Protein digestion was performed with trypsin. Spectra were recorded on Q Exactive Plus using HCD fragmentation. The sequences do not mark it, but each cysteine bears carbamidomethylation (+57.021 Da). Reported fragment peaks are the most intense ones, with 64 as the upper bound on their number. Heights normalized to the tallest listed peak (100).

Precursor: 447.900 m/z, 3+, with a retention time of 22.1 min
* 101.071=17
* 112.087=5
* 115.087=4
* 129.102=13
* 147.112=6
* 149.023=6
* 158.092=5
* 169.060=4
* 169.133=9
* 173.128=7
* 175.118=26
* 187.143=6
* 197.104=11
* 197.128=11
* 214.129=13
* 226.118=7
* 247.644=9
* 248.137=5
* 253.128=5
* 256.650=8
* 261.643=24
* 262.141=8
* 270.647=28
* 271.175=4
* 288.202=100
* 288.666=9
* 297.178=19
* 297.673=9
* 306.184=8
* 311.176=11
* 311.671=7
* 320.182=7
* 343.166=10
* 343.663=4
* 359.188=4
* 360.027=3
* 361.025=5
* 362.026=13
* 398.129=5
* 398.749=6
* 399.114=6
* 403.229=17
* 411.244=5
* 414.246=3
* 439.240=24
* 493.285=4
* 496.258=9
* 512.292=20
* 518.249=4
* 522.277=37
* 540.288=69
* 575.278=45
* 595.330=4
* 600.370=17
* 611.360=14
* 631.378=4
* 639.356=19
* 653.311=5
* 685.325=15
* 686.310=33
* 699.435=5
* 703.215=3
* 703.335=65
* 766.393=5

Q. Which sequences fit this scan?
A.
#1 GRPQTVQGDDIR (confident)

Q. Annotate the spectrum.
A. 175.118 y1, 288.202 y2, 403.229 y3, 575.278 y5, 703.335 y6, 214.129 b2, 439.240 b4, 540.288 b5, 270.647 b5^2, 639.356 b6, 320.182 b6^2, 158.092 y1-NH3, 271.175 y2-NH3, 685.325 y6-H2O, 686.310 y6-NH3, 343.166 y6-H2O^2, 197.104 b2-NH3, 522.277 b5-H2O, 261.643 b5-H2O^2, 311.176 b6-H2O^2, 311.671 b6-NH3^2, 411.244 a4, 512.292 a5, 611.360 a6, 226.118 internal-PQ, 101.071 imm. Q, 112.087 imm. R-NH3

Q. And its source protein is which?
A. J domain-containing protein (AXG93_3825s1200, A0A176W839), residues 274 to 285.

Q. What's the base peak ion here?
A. The m/z 288.202 peak is y2, meaning the last 2 residues (IR), charge 1+.

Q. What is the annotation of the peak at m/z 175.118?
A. At m/z 175.118 the ion is y1, which denotes the last residue (R), charge 1+.

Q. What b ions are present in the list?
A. b2, b4, b5 and b6.